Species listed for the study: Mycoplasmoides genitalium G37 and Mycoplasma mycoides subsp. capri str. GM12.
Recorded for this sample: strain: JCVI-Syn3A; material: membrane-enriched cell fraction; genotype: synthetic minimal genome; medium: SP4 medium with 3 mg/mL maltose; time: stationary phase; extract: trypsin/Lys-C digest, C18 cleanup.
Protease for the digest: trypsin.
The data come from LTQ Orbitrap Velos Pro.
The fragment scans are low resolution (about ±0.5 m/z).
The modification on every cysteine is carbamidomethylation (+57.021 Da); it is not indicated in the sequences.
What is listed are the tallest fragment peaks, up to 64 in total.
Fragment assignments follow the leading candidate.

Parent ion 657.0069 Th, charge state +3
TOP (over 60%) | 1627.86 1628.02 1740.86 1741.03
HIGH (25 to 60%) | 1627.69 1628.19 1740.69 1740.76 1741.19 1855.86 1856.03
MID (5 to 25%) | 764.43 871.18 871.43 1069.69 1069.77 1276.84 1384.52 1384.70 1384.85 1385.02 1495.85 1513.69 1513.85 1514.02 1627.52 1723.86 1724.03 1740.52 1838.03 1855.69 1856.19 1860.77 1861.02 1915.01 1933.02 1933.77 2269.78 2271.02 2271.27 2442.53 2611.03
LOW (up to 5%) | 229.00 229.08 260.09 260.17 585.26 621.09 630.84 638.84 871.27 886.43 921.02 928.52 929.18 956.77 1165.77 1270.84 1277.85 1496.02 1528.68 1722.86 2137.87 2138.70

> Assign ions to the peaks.
260.17 y2 +LK; 886.43 y7; 1270.84 y11; 1384.70 y12 +N; 1513.85 y13 +E; 1627.86 y14 +N; 1741.03 y15 +I; 871.43 y15++; 1855.86 y16 +D; 928.52 y16++; 229.08 b2 +ID; 585.26 b5 +INE; 1495.85 y13-H2O; 1722.86 y15-H2O; 1724.03 y15-NH3; 1838.03 y16-H2O

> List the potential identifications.
IDINENTGLITMHQELK (99%)

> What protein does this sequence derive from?
Transcription termination/antitermination protein NusA (nusA, A0AAE2EJ23, Mycoplasma mycoides), residues 49 to 65.

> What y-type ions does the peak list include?
y2, y7, y11, y12, y13, y14, y15 and y16.

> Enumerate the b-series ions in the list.
b2 and b5.

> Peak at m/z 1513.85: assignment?
mz=1513.85; ion=y13; description=the last 13 residues (ENTGLITMHQELK), charge 1+